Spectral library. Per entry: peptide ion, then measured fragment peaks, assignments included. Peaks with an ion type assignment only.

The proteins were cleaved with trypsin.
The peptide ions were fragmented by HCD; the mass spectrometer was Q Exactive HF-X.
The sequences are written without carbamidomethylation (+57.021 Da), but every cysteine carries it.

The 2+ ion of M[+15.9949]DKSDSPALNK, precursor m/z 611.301
"129.104","100" <y1-H2O>
"130.088","20" <y1-NH3>
"147.115","18" <y1>
"244.133","18" <y2-NH3>
"261.158","81" <y2>
"263.072","20" <b2>
"374.247","25" <y3>
"542.339","19" <y5>
"579.300","55" <parent-CH4SO 2+>
"593.230","17" <b5>
"629.372","19" <y6>
"744.395","18" <y7>
"831.427","47" <y8>
"848.353","26" <b8>
Posterior probability: 99%

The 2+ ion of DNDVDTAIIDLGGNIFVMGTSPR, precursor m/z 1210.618
"175.121","27" <y1>
"288.140","23" <VMG internal>
"345.111","42" <b3>
"517.279","53" <y5>
"648.324","48" <y6>
"660.267","26" <b6>
"713.278","26" <b7-H2O>
"714.274","33" <b7-NH3>
"731.299","40" <b7>
"747.390","37" <y7>
"827.357","25" <b8-NH3>
"844.378","39" <b8>
"894.456","54" <y8>
"1178.603","36" <y11>
"1235.646","100" <y12>
"1348.727","28" <y13>
"1463.740","62" <y14>
"1689.917","43" <y16>
Posterior probability: 90%

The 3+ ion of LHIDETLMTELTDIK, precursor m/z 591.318
"102.057","12" <imm E>
"104.055","70" <imm M>
"110.073","13" <imm H>
"129.104","22" <y1-H2O>
"130.088","13" <y1-NH3>
"147.115","34" <y1>
"203.106","13" <ET-CO internal>
"223.158","11" <a2>
"231.100","24" <ET internal>
"233.098","10" <MT internal>
"251.153","59" <b2>
"260.200","72" <y2>
"330.171","14" <LTD internal>
"364.239","23" <b3>
"375.229","15" <y3>
"459.214","14" <IDET internal>
"476.278","36" <y4>
"479.266","13" <b4>
"589.363","56" <y5>
"608.311","21" <b5>
"681.367","10" <a6>
"691.349","69" <b6-H2O>
"700.397","10" <y6-H2O>
"709.360","81" <b6>
"718.407","42" <y6>
"794.453","9" <a7>
"804.434","39" <b7-H2O>
"819.456","100" <y7>
"822.446","62" <b7>
"932.489","19" <y8-H2O>
"950.498","40" <y8>
"953.490","12" <b8>
Posterior probability: 99%